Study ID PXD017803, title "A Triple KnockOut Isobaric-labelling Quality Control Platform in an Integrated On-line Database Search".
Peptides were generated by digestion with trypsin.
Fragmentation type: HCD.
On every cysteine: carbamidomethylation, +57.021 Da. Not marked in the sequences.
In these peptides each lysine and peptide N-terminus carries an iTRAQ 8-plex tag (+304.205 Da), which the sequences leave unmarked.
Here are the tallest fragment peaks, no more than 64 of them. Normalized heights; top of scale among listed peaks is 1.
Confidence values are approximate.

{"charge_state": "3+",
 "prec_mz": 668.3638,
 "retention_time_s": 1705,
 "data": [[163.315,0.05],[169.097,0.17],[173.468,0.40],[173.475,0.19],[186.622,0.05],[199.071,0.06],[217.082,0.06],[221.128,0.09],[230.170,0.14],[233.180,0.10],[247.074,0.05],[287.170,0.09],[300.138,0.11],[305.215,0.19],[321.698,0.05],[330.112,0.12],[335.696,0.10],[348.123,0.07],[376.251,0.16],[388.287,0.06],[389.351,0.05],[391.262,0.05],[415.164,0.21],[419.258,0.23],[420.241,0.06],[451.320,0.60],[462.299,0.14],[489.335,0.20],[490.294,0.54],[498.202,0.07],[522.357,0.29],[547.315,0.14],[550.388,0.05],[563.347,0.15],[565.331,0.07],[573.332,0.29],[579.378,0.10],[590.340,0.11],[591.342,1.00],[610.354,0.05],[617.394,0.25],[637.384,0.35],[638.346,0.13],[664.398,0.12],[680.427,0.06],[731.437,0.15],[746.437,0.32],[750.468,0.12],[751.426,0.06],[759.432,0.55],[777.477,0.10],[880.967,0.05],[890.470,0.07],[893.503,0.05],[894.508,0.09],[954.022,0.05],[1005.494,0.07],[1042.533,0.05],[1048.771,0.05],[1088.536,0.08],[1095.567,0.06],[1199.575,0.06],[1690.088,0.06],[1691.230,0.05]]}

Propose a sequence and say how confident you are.
* NATPAMDTFLDAK 0.99

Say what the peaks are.
internal PA 169.097, internal DT-18 199.071, internal DT 217.082, internal MD 247.074, internal PAM 300.138, whole tag 305.215, internal MDT-18 330.112, internal MDT 348.123, a1 391.262, internal PAMD 415.164, b1 419.258, y1 451.320, a2 462.299, b2 490.294, y2 522.357, a3 563.347, b3-18 573.332, b3 591.342, y3 637.384, a5 731.437, y4 750.468, b5 759.432, b6 890.470, b7 1005.494, b8-18 1088.536

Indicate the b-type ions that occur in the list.
b1, b2, b3, b5, b6 and b7.

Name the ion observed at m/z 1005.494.
Peak m/z 1005.494 -> b7: the first 7 residues (NATPAMD), charge 1+.

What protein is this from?
Dihydrofolate reductase (DFR1, P07807), residues 149 to 161.

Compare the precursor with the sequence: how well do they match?
Calculated m/z 668.3624 implies an error of +2.0 ppm.